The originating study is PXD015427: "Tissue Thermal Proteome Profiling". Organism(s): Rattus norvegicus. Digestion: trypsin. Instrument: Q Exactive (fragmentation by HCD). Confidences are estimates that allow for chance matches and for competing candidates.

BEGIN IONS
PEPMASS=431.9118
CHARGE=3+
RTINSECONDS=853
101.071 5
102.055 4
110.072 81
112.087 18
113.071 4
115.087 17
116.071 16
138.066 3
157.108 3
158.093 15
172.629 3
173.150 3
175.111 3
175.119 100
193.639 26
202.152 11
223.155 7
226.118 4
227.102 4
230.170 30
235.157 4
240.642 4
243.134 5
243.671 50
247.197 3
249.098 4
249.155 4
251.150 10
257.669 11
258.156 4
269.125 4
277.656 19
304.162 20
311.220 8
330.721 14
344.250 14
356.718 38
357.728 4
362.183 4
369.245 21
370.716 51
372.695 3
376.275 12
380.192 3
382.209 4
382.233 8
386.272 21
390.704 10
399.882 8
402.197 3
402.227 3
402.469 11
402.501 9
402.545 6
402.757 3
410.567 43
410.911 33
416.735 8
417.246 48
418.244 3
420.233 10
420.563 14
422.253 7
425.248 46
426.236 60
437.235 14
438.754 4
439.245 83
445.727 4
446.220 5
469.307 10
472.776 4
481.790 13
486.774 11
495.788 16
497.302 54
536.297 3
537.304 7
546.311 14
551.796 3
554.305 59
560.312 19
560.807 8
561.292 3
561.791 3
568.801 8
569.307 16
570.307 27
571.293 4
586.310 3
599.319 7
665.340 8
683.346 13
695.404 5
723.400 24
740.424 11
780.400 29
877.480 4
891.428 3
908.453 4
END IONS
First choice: [TMT6plex]-RQPEHLER
P(correct): 99%
Modifications: a TMT 6/10/11-plex tag on the N-terminus | Elemental formula: C52[13C]4H93N18[15N]O16 | Calculated mass: 1292.7152 Da | Backbone bonds with an ion: 7 of 7 | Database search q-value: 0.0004 | From protein: Vasodilator-stimulated phosphoprotein (Vasp, F7EWC1) | Location: 218-225 | Neutral mass: 1292.714 Da | Residues the ladder does not order: none
Assignments:
101.071,Imm-Q
102.055,Imm-E
110.072,Imm-H
112.087,Imm-R-NH3
157.108,y1-H2O
158.093,y1-NH3
175.119,y1
193.639,b1++
223.155,internal HL-CO
226.118,internal QP
227.102,internal PE
230.170,whole tag
243.134,internal LE
249.155,b2-NH3++
251.150,internal HL
257.669,b2++
277.656,y4++
304.162,y2
362.183,internal EHL-H2O
370.716,b4++
380.192,internal EHL
386.272,b1
390.704,y6++
417.246,y3
426.236,p-NH3+++
439.245,b5++
445.727,y7-H2O++
446.220,y7-NH3++
495.788,b6++
497.302,b2-NH3
536.297,y4-H2O
551.796,b7-NH3++
554.305,y4
560.312,b7++
665.340,y5-H2O
683.346,y5
723.400,b4-NH3
740.424,b4
780.400,y6
877.480,b5
891.428,y7-NH3
908.453,y7